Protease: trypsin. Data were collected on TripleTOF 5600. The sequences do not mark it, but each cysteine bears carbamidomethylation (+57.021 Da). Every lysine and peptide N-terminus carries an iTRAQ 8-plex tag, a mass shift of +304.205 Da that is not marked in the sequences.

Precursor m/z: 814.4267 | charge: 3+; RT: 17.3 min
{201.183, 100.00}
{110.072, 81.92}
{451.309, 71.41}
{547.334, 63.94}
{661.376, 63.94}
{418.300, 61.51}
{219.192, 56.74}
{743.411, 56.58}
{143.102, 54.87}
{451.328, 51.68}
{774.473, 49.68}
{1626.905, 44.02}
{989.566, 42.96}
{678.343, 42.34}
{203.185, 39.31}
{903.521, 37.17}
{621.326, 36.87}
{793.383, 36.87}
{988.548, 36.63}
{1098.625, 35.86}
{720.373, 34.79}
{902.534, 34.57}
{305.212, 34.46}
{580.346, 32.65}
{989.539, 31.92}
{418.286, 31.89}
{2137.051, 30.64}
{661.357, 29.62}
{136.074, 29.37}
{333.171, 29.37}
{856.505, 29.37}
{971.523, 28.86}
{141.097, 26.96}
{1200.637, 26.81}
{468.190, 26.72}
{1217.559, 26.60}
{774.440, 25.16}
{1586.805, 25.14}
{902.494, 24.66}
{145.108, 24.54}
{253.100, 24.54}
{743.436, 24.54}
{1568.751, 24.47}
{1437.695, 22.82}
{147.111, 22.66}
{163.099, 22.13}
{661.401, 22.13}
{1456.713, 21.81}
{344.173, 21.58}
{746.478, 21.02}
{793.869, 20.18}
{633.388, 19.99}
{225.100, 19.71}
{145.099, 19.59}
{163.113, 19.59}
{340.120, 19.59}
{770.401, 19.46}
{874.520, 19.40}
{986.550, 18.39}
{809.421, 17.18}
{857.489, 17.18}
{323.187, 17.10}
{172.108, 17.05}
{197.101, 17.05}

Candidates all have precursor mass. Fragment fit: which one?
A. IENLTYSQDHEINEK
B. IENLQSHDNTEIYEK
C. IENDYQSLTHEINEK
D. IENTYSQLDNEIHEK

B

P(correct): 99%
Fragment ions: 110.072 (imm(H)) | 547.334 (b2) | 661.376 (b3) | 418.300 (b1) | 774.473 (b4) | 989.566 (b6) | 678.343 (b9 2+) | 621.326 (b8 2+) | 793.383 (b11 2+) | 902.534 (b5) | 305.212 (tag ion) | 136.074 (imm(Y)) | 856.505 (y4) | 1200.637 (y7) | 743.436 (y3) | 1568.751 (b11-NH3) | 1456.713 (b10) | 633.388 (a3)